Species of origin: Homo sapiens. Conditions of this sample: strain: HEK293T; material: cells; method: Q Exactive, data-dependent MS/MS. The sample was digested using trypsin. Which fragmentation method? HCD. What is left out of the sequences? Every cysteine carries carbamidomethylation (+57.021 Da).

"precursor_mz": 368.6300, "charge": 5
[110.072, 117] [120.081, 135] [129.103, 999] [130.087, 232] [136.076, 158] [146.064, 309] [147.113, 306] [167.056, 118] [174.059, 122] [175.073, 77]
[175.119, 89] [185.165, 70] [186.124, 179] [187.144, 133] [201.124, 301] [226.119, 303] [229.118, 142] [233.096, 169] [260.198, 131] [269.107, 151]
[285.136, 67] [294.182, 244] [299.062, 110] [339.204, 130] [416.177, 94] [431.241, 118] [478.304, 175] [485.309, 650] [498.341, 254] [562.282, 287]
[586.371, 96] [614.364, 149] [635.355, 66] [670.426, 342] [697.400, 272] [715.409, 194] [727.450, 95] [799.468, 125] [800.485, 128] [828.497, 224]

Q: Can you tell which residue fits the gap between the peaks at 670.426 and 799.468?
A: The observed gap, 129.042, agrees with the residue mass of glutamate (E), 129.043.

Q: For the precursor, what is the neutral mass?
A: Computed: 1838.114 Da. Method: (m/z − 1.00728) × 5.

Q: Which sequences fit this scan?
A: {"KRESLTLIVEGKPQIK": "90%"}

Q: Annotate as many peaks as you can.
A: 147.113 (y1 +K), 260.198 (y2 +I), 485.309 (y4 +PQ), 670.426 (y6 +GK), 799.468 (y7 +E), 614.364 (b5), 715.409 (b6 +T), 828.497 (b7 +L), 129.103 (y1-H2O), 130.087 (y1-NH3), 697.400 (b6-H2O), 586.371 (a5), 339.204 (PQI internal)

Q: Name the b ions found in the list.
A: b5, b6 and b7.